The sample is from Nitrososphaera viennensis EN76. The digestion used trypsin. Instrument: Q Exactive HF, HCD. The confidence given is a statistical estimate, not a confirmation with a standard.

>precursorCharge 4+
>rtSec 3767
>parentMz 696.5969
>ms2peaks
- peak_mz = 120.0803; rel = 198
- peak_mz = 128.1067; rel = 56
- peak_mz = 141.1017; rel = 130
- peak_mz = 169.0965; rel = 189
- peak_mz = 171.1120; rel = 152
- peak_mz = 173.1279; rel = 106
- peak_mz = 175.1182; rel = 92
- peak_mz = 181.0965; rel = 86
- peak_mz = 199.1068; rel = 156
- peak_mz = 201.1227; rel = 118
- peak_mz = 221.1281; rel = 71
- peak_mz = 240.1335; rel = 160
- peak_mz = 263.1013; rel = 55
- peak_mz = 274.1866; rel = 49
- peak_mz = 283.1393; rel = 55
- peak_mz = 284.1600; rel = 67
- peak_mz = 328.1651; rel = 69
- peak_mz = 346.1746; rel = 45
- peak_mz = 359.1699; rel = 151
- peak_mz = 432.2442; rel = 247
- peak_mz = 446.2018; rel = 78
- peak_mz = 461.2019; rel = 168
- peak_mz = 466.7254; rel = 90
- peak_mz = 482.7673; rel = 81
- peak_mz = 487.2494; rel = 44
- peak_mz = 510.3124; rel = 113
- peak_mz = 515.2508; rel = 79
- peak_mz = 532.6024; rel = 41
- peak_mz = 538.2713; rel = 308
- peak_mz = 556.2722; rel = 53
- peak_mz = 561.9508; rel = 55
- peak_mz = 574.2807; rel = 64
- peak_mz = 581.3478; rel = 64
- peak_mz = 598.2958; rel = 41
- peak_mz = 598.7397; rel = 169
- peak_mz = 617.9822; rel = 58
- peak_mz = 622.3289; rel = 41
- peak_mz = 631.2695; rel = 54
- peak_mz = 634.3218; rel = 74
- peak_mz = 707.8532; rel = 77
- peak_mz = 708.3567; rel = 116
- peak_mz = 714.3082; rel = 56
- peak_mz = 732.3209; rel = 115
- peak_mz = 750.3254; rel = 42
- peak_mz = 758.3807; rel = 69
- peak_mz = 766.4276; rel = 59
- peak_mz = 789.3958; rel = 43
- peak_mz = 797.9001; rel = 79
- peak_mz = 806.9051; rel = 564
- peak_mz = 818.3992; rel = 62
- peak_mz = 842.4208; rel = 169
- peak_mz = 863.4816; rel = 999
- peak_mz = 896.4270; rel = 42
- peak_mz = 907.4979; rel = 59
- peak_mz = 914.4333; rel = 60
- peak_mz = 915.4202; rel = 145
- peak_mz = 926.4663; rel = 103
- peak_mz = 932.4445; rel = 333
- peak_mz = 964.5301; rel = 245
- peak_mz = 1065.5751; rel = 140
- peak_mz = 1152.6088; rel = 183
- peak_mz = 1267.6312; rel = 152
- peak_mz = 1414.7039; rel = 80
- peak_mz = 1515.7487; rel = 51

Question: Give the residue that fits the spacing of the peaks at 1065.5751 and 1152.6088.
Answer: The gap amounts to 87.0337; the matching residue is serine (S) at residue mass 87.0320.

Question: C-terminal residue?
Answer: Arginine, symbol R.

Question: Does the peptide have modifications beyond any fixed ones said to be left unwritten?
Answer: None to report.

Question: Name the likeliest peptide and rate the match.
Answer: VTTANSPFNPAAPTFDSTTPANAHVVR, near certain, 99%

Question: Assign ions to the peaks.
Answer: 120.0803: imm. F, 141.1017: internal PA-CO, 169.0965: internal PA, 171.1120: internal PT-CO, 173.1279: a2, 175.1182: y1, 181.0965: internal PT-H2O, 199.1068: internal PT, 201.1227: b2, 240.1335: internal PAA, 263.1013: internal FD, 274.1866: y2, 283.1393: internal NPA, 284.1600: b3-H2O, 328.1651: internal PTF-H2O, 346.1746: internal PTF, 359.1699: internal PFN, 432.2442: y8^2, 446.2018: internal NSPF, 461.2019: internal PTFD, 482.7673: y9^2, 487.2494: b5, 510.3124: y4, 538.2713: y15^3, 556.2722: b6-H2O, 561.9508: y16^3, 574.2807: b6, 581.3478: y5, 598.2958: internal PFNPAA, 617.9822: y18^3, 634.3218: y12^2, 707.8532: y13^2, 708.3567: y13^2 isotope, 758.3807: y14^2, 766.4276: y7, 797.9001: y15-H2O^2, 806.9051: y15^2, 818.3992: b8, 842.4208: y16^2, 863.4816: y8, 914.4333: b9-H2O, 915.4202: b9-NH3, 926.4663: y18^2, 932.4445: b9, 964.5301: y9, 1065.5751: y10, 1152.6088: y11, 1267.6312: y12, 1414.7039: y13, 1515.7487: y14

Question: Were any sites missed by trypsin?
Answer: The peptide contains none.

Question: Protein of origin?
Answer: Uncharacterized protein (NVIE_016740, A0A060HS03), residues 114 to 140.